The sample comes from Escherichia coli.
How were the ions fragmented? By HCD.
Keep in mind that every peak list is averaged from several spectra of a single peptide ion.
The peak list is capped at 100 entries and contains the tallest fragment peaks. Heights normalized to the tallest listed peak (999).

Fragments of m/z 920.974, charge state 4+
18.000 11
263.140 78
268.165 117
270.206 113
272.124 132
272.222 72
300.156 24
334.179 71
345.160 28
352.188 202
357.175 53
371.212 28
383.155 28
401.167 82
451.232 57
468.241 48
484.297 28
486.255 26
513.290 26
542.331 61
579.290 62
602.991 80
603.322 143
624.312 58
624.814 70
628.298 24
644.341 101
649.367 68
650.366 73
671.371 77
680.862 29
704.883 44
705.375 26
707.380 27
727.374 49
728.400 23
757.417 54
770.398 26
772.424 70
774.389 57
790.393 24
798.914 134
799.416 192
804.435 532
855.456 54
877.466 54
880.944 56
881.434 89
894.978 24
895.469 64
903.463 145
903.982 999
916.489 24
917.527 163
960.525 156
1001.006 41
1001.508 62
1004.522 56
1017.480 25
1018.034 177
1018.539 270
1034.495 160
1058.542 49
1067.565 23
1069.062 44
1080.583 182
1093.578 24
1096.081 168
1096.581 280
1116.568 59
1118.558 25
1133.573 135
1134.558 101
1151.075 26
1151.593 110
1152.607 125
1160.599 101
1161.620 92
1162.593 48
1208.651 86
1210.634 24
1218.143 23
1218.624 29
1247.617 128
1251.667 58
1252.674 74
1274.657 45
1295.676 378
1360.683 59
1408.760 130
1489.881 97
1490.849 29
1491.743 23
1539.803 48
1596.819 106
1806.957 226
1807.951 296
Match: IKNSVETMMVN(deam)LEGVDIPLGMISQYLPKQFER
ID confidence: 0.99
Next best: none
Monoisotopic mass: 3679.8664 Da; Protein match: D-tagatose-1,6-bisphosphate aldolase subunit GatZ (gatZ, P0C8J8); Position in protein: 358-389; Species: Escherichia coli; Stretches of unproven order: I1-V5, N11-L12, F30-R32
Peak assignments:
| m/z | ion |
|---|---|
| 451.23 | y3 |
| 579.29 | y4 |
| 707.38 | y5 |
| 804.44 | y6 |
| 917.53 | y7 |
| 1080.58 | y8 |
| 1208.65 | y9 |
| 1295.68 | y10 |
| 1408.76 | y11 |
| 704.88 | y11^2 |
| 1539.80 | y12 |
| 770.40 | y12^2 |
| 1596.82 | y13 |
| 798.91 | y13^2 |
| 855.46 | y14^2 |
| 1806.96 | y15 |
| 903.98 | y15^2 |
| 602.99 | y15^3 |
| 960.53 | y16^2 |
| 1018.03 | y17^2 |
| 1067.57 | y18^2 |
| 1096.08 | y19^2 |
| 1160.60 | y20^2 |
| 1274.66 | y22^2 |
| 542.33 | b5 |
| 671.37 | b6 |
| 772.42 | b7 |
| 903.46 | b8 |
| 1034.50 | b9 |
| 1133.57 | b10 |
| 881.43 | b16^2 |
| 790.39 | y13-NH3^2 |
| 894.98 | y15-H2O^2 |
| 895.47 | y15-NH3^2 |
| 1151.59 | y20-H2O^2 |
| 1017.48 | b9-NH3 |
| 268.17 | int PLG |
| 272.12 | int GVD |
| 300.16 | int LEG |
| 401.17 | int EGVD |
| 603.32 | y15^3 isotope |
| 705.38 | y11^2 isotope |
| 799.42 | y13^2 isotope |
| 1018.54 | y17^2 isotope |
| 1096.58 | y19^2 isotope |
| 1134.56 | b10 isotope |
| 1807.95 | y15 isotope |